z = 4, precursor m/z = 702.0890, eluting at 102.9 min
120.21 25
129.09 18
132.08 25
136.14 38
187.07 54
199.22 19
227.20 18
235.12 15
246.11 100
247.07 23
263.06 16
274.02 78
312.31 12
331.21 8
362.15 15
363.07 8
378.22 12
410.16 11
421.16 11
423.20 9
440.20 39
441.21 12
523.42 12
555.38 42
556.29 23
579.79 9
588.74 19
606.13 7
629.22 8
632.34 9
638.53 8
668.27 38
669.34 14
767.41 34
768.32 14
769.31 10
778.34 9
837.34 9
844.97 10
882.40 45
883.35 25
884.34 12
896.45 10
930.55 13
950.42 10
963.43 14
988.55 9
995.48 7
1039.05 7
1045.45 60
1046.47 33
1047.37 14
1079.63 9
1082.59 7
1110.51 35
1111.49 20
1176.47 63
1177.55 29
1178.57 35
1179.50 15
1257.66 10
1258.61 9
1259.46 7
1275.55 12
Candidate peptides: {"SWFAGDKITYVDFVMYDVLDQHR": "99%"}
Calculated mass: 2804.3268 Da
Share of listed intensity explained: 56%
Cleavages seen: 10 of 22
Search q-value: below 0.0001
Order not fixed by the main ion series: S1-W2, A4-F13, Q21-R23
Ion assignments: {"Y immonium": 136.14, "a2": 246.11, "b2": 274.02, "b3": 421.16, "y3-NH3": 423.20, "y3": 440.20, "y3+i": 441.21, "y8(2+)": 523.42, "y4": 555.38, "y9(2+)": 588.74, "y10(2+)": 638.53, "y5": 668.27, "y5+i": 669.34, "y6": 767.41, "y6+i": 768.32, "y21(3+)": 844.97, "y7": 882.40, "y7+i": 883.35, "y8": 1045.45, "y8+i": 1046.47, "y9": 1176.47, "y9+i": 1177.55, "y21-H2O(2+) or y10-H2O": 1257.66, "y10": 1275.55}

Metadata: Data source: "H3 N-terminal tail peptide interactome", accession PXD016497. Source organism: Xenopus laevis. Sample details: material: egg extract; extract: biotinylated H3.3 N-terminal tail peptide pull-down, streptavidin beads. The digestion used trypsin. Instrument and fragmentation method: Orbitrap Fusion, HCD. Fragment m/z values are accurate only to about 0.5.